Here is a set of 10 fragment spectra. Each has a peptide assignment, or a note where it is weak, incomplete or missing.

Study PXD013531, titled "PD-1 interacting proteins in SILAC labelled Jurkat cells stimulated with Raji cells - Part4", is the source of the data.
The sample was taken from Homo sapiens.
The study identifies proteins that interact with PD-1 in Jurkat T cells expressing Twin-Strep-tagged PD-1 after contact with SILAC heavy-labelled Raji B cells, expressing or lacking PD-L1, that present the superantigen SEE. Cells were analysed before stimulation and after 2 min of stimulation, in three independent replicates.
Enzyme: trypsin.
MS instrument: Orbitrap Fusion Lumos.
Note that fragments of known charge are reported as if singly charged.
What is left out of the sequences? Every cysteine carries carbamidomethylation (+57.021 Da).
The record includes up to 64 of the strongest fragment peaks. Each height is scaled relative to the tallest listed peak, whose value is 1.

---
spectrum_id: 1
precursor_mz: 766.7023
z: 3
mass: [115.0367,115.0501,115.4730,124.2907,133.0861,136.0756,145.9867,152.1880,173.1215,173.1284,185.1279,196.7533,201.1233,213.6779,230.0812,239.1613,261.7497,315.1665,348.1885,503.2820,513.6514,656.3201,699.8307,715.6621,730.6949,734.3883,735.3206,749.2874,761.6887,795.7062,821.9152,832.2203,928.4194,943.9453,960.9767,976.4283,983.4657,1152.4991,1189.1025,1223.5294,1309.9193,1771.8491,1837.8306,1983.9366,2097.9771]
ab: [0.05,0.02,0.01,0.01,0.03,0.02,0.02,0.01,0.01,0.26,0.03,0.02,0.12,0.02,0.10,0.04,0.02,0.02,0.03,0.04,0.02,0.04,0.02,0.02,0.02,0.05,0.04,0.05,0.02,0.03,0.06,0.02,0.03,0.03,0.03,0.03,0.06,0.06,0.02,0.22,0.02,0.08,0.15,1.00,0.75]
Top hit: unassigned
Precursor neutral mass: 2297.085 Da

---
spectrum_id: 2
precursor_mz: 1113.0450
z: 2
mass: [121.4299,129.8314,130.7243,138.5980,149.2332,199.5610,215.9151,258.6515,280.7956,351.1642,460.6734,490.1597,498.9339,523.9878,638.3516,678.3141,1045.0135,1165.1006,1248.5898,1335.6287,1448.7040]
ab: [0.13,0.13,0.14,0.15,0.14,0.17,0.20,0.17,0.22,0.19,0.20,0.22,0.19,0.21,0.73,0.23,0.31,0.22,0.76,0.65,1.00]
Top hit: DLYANTVLSGGTTMYPGIADR[+10.0083], fairly high
Precursor neutral mass: 2224.075 Da; Order not fixed by the main ion series: D1-T6, G10-Y15, P16-R21
Ions assigned: 638.3516 -> y6 | 678.3141 -> b6 | 1248.5898 -> y12 | 1335.6287 -> y13 | 1448.7040 -> y14

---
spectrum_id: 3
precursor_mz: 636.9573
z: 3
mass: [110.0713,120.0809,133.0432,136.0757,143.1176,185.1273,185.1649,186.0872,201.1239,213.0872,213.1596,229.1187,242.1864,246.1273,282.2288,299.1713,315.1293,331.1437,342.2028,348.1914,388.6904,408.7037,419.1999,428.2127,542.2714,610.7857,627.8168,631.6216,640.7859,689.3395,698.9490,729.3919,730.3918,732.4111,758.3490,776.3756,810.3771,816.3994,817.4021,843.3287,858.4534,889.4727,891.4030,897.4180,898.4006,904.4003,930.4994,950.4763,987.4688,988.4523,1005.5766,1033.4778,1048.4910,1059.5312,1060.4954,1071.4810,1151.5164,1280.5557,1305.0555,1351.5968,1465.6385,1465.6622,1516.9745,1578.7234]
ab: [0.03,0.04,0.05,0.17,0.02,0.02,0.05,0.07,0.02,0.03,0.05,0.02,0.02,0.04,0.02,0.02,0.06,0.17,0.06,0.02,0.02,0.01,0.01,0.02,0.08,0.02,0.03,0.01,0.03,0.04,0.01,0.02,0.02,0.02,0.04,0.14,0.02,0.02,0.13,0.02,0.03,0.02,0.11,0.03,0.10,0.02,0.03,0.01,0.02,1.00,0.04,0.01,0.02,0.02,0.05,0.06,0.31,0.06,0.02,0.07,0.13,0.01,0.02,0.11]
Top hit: LGCINAEYPDSFGHYR[+10.0083], high
Precursor neutral mass: 1907.850 Da; Order not fixed by the main ion series: L1-C3, G13-H14
Ions assigned: 110.0713 -> imm(H) | 120.0809 -> imm(F) | 133.0432 -> imm(C(cam)) | 136.0757 -> imm(Y) | 143.1176 -> a2 | 185.1273 -> y1 | 186.0872 -> internal NA | 213.0872 -> internal PD | 299.1713 -> internal INA | 315.1293 -> internal NAE | 331.1437 -> b3 | 348.1914 -> y2 | 388.6904 -> y6^2+ | 428.2127 -> internal INAE | 542.2714 -> y4 | 640.7859 -> y10^2+ | 689.3395 -> y5 | 758.3490 -> b7 | 776.3756 -> y6 | 891.4030 -> y7 | 988.4523 -> y8 | 1151.5164 -> y9 | 1280.5557 -> y10 | 1351.5968 -> y11 | 1465.6385 -> y12 | 1578.7234 -> y13

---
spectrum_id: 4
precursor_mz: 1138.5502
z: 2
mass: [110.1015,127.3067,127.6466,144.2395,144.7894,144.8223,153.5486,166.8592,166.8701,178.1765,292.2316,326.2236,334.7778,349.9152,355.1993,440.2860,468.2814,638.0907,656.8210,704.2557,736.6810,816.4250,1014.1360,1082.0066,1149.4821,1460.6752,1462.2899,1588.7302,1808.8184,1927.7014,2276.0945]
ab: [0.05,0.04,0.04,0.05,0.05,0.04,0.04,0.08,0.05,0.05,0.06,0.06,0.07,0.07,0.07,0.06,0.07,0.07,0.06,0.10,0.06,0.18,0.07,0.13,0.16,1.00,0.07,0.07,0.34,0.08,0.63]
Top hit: IPSAVGYQPTLATDMGTMQER[+10.0083], fairly high
Precursor neutral mass: 2275.086 Da; Order not fixed by the main ion series: P2-V5, G6-Y7, P9-L11, A12-R21
Ions assigned: 355.1993 -> internal PSAV | 440.2860 -> a5 | 468.2814 -> b5 | 816.4250 -> b8 | 1082.0066 -> y20^2+ | 1149.4821 -> y10 | 1460.6752 -> y13 | 1588.7302 -> y14 | 1808.8184 -> y16 | 2276.0945 -> parent

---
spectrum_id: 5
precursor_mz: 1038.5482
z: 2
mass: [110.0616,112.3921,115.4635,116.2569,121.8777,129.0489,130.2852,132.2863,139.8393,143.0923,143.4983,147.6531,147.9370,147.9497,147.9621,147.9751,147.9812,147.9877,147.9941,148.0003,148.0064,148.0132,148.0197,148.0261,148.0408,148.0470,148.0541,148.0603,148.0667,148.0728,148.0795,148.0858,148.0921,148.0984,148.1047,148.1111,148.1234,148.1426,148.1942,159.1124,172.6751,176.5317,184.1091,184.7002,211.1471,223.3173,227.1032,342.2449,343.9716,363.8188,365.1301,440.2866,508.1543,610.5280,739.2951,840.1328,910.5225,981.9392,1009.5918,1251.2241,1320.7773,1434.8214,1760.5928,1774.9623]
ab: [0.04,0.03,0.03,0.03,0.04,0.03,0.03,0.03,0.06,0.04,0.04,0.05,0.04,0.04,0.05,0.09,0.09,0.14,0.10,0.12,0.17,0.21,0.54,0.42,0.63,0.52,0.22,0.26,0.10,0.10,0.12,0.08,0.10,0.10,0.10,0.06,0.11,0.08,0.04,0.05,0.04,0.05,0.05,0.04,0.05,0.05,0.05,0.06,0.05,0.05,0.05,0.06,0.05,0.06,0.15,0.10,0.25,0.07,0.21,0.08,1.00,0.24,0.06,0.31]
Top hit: SVDPENNPTLVEVLEGVVR[+10.0083], medium
Precursor neutral mass: 2075.082 Da
Ions assigned: 159.1124 -> a2 | 440.2866 -> y4 | 739.2951 -> b7-NH3 | 910.5225 -> y8 | 1009.5918 -> y9 | 1320.7773 -> y12 | 1434.8214 -> y13 | 1774.9623 -> y16

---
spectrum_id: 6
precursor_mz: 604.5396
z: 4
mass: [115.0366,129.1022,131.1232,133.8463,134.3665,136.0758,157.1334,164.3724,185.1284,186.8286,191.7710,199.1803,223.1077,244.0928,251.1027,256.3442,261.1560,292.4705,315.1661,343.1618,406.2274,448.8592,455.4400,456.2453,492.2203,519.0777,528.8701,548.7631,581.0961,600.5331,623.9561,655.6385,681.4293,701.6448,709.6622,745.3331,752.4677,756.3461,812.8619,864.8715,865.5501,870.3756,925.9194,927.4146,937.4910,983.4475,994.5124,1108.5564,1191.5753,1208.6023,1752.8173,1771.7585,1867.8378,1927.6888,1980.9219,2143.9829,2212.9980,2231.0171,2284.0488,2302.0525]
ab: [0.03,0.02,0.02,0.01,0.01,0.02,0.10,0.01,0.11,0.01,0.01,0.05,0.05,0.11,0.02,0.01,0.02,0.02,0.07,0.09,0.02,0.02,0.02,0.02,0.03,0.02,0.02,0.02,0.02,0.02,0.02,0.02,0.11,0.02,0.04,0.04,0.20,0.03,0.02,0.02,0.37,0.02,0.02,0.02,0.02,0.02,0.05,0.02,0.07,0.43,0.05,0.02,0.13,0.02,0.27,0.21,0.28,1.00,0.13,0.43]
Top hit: LASYLDKVQALEEANNDLENK + a calcium ion in place of two protons (+37.947 Da) (site open), low
Precursor neutral mass: 2414.129 Da
Ions assigned: 129.1022 -> y1-H2O | 136.0758 -> imm(Y) | 157.1334 -> a2 | 185.1284 -> b2 | 223.1077 -> internal SY-CO | 251.1027 -> internal SY | 261.1560 -> y2 | 343.1618 -> internal NDL | 812.8619 -> y14^2+ | 994.5124 -> b18^2+ | 1752.8173 -> y15 | 1867.8378 -> y16 | 1980.9219 -> y17 | 2143.9829 -> y18 | 2212.9980 -> y19-H2O | 2231.0171 -> y19 | 2284.0488 -> y20-H2O | 2302.0525 -> y20

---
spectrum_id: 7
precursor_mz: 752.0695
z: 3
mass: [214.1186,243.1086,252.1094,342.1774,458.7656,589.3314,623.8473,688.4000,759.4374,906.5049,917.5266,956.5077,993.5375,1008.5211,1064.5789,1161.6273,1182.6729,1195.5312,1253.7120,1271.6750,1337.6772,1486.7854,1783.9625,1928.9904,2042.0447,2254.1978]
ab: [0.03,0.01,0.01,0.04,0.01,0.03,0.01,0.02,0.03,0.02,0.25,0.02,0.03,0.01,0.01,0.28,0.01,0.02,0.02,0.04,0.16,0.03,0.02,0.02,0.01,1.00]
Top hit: VLMATNR[+10.0083]PDTLDPALMR[+10.0083]PGR[+10.0083], low
Precursor neutral mass: 2253.187 Da
Ions assigned: 623.8473 -> y11^2+ | 917.5266 -> y8 | 1008.5211 -> b9 | 1337.6772 -> b12 | 2042.0447 -> y18 | 2254.1978 -> parent

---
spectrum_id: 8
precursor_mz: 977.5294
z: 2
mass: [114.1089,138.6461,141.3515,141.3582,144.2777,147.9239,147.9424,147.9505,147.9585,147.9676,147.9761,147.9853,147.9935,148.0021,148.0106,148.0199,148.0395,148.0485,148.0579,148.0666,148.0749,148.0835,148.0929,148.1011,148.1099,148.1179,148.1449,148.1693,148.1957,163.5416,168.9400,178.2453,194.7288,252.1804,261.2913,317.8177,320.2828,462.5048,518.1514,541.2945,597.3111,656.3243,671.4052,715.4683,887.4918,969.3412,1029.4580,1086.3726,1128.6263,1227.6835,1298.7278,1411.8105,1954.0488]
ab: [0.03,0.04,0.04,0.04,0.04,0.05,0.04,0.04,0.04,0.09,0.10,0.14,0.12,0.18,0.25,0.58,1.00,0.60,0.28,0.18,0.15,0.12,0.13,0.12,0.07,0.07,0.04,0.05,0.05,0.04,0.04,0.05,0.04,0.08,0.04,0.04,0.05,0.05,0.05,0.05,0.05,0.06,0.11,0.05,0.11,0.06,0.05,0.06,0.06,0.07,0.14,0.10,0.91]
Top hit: DAGEGLLAVQITDPEGK[+8.0142]PK[+8.0142], medium
Precursor neutral mass: 1953.044 Da
Ions assigned: 252.1804 -> y2 | 656.3243 -> b7 | 671.4052 -> y6 | 887.4918 -> y8 | 1128.6263 -> y10 | 1227.6835 -> y11 | 1298.7278 -> y12 | 1411.8105 -> y13 | 1954.0488 -> parent

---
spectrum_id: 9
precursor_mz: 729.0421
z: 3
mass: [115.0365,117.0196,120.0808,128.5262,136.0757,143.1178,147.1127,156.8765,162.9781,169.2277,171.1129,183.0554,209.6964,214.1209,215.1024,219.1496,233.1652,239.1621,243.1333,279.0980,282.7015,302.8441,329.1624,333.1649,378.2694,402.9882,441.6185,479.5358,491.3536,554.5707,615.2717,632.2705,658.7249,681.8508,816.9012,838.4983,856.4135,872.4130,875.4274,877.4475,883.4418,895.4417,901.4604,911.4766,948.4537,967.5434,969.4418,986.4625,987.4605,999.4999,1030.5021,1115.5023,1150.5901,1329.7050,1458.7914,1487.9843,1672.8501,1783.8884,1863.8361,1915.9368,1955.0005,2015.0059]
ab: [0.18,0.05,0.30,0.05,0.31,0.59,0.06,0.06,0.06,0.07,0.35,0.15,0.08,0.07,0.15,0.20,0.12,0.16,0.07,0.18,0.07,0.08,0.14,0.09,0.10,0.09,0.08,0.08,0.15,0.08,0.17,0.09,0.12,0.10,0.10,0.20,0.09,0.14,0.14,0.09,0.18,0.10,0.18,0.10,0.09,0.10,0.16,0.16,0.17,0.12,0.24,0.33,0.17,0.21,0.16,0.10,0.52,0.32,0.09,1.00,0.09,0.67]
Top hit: GIVDQSQQAYQEAFEISK[+8.0142]K[+8.0142], medium
Precursor neutral mass: 2184.104 Da
Ions assigned: 120.0808 -> imm(F) | 136.0757 -> imm(Y) | 143.1178 -> a2 | 171.1129 -> b2 | 215.1024 -> internal VD | 243.1333 -> internal EI | 378.2694 -> y3 | 491.3536 -> y4 | 838.4983 -> y7 | 856.4135 -> b8 | 967.5434 -> y8 | 999.4999 -> y17-NH3^2+ | 1329.7050 -> y11 | 1672.8501 -> y14 | 1783.8884 -> y15-NH3 | 1915.9368 -> y16 | 2015.0059 -> y17

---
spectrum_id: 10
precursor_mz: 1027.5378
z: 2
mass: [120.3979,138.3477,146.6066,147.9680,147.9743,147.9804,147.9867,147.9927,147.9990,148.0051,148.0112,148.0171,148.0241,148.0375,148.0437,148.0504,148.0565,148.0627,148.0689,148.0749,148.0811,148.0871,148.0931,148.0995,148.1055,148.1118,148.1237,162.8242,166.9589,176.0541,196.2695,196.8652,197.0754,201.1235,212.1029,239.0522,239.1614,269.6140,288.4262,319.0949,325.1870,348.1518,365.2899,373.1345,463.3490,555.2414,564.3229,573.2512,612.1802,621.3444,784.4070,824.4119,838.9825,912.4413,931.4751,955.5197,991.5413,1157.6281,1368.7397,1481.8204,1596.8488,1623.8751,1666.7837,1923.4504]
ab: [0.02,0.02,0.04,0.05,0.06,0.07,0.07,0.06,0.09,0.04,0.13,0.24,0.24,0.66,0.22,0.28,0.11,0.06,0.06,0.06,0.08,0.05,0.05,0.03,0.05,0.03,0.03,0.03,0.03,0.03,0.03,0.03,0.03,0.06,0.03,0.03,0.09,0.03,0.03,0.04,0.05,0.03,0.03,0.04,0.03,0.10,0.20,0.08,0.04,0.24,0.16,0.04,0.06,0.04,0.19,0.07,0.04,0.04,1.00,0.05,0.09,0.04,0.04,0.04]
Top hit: SLEGADLPNLLFYGPPGTGK[+8.0142], fairly high
Precursor neutral mass: 2053.061 Da; Order not fixed by the main ion series: S1-L2, E3-A5, P8-L11, P15-K20
Ions assigned: 201.1235 -> b2 | 325.1870 -> internal LPN | 373.1345 -> internal EGAD | 555.2414 -> b6-H2O | 564.3229 -> y6 | 573.2512 -> b6 | 621.3444 -> y7 | 784.4070 -> y8 | 931.4751 -> y9 | 1368.7397 -> y13 | 1481.8204 -> y14 | 1596.8488 -> y15